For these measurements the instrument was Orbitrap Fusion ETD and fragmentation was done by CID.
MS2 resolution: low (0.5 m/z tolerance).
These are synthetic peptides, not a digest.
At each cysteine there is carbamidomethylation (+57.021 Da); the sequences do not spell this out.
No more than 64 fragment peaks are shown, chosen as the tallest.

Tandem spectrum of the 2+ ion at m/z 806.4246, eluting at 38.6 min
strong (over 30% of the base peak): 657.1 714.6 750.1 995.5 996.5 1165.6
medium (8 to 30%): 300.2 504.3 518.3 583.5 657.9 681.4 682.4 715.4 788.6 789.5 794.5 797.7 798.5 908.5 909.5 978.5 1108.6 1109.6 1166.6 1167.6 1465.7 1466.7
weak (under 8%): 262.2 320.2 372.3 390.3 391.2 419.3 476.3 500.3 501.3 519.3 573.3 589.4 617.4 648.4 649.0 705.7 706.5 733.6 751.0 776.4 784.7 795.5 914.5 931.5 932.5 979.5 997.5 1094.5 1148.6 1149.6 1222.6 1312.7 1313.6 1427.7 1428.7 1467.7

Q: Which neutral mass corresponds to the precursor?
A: 1610.835 Da; that is (m/z − 1.00728) times 2.

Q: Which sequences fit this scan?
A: IADFGLSNLYQKDK
How sure: 0.99

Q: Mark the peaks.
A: y2 262.2 | b3 300.2 | y3-H2O 372.3 | y3 390.3 | a4 419.3 | a5 476.3 | y4-H2O 500.3 | y4-NH3 501.3 | b5 504.3 | y4 518.3 | y4 iso1 519.3 | y10²⁺ 583.5 | a6 589.4 | b6 617.4 | y11²⁺ 657.1 | y5 681.4 | y5 iso1 682.4 | y12²⁺ 714.6 | y13²⁺ 750.1 | y6-H2O 776.4 | y6 794.5 | y6 iso1 795.5 | parent-H2O²⁺ 797.7 | y7 908.5 | y7 iso1 909.5 | b9-NH3 914.5 | b9 931.5 | b9 iso1 932.5 | y8-NH3 978.5 | y8-NH3 iso1 979.5 | y8 995.5 | y8 iso1 996.5 | b10 1094.5 | y9 1108.6 | y9 iso1 1109.6 | y10-NH3 1148.6 | y10-NH3 iso1 1149.6 | y10 1165.6 | y10 iso1 1166.6 | b11 1222.6 | y11 1312.7 | y11 iso1 1313.6 | y12 1427.7 | y12 iso1 1428.7 | b13 1465.7 | b13 iso1 1466.7

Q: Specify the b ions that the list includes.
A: b3, b5, b6, b9, b10, b11 and b13.

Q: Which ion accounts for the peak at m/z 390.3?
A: It is y3 at m/z 390.3: the last 3 residues (KDK), charge 1+.

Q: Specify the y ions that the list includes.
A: y2, y3, y4, y5, y6, y7, y8, y9, y10, y11, y12 and y13.